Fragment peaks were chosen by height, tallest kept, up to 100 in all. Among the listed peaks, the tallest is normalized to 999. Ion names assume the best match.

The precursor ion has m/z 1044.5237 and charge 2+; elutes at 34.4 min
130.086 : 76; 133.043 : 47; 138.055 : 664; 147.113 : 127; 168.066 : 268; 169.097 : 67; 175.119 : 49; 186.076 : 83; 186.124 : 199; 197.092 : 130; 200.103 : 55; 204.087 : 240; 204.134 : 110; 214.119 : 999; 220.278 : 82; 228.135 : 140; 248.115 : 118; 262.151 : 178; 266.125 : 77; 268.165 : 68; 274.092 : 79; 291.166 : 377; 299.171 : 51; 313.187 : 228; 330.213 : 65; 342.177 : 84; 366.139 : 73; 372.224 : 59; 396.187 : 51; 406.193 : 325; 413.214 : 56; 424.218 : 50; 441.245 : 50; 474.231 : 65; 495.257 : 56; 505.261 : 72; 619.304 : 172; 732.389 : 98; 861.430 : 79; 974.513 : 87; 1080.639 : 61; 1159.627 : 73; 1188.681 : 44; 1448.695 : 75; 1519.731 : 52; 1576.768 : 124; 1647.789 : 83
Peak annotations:
- 147.113: y1 +K
- 204.134: y2 +G
- 291.166: y3 +S
- 406.193: y4 +D
- 505.261: y5 +V
- 619.304: y6 +N
- 732.389: y7 +L
- 861.430: y8 +E
- 974.513: y9 +L
- 1159.627: y11 +GK
- 1448.695: y13 +C[+57.0215]E
- 1519.731: y14 +A
- 1576.768: y15 +G
- 1647.789: y16 +A
- 214.119: b2 +VN
- 313.187: b3 +V
- 441.245: b4 +Q
- 130.086: y1-NH3
- 197.092: b2-NH3
- 424.218: b4-NH3
- 495.257: b5-NH3
- 186.124: a2
- 200.103: int QA
- 228.135: int VQ
- 299.171: int VQA
- 342.177: int NVQ
- 413.214: int NVQA
- 133.043: imm. C(cam)
Top hit: VNVQAGAC[+57.0215]EGKLELNVDSGK, very high, 99%
Mods: carbamidomethylation on C8; Theoretical neutral mass: 2087.0317 Da; Mass error: +0.5 ppm; Explained intensity: 63%; Bond coverage: 16 of 19; Precursor neutral mass: 2087.033 Da

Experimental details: Sample origin: Equus caballus. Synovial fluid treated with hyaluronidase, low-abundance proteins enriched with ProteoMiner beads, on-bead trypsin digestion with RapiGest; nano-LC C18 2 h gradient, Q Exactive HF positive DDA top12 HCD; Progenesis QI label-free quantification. Conditions of this sample: material: synovial fluid; health: osteochondrosis; extract: ProteoMiner low-abundance protein enrichment, on-bead tryptic digest. Digested with trypsin.